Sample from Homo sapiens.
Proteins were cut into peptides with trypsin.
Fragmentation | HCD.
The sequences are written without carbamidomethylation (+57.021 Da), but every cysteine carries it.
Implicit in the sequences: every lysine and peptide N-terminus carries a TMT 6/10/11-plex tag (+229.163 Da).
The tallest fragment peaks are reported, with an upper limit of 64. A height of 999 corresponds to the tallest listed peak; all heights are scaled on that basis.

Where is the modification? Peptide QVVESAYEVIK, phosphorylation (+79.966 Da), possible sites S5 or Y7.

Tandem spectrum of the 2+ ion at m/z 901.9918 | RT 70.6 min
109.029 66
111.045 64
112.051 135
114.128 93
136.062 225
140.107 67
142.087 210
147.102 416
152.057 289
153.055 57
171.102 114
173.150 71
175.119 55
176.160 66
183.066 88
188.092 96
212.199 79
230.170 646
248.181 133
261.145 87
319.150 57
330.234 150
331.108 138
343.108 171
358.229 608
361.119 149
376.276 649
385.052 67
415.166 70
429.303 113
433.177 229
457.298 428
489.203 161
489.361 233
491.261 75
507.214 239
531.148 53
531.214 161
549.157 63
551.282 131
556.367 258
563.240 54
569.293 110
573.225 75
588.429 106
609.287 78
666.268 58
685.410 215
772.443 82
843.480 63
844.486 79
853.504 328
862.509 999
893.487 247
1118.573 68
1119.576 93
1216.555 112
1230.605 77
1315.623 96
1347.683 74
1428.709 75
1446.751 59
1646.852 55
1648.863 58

Looking at b5 at 772.443 and b6 at 843.480, the match is with Y7, not with S5. The site is Y7, that is, QVVESAY[+79.9663]EVIK.

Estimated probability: 99%
Fragment assignments: {"cleaved tag": 230.170, "a1": 330.234, "b1": 358.229, "y1": 376.276, "a2": 429.303, "b2": 457.298, "y2": 489.361, "int. ESAY[+79.9663]": 531.148, "y7-NH3²⁺": 551.282, "b3": 556.367, "y3": 588.429, "b4": 685.410, "b5": 772.443, "b6": 843.480, "y7": 1118.573, "y7 M+1": 1119.576}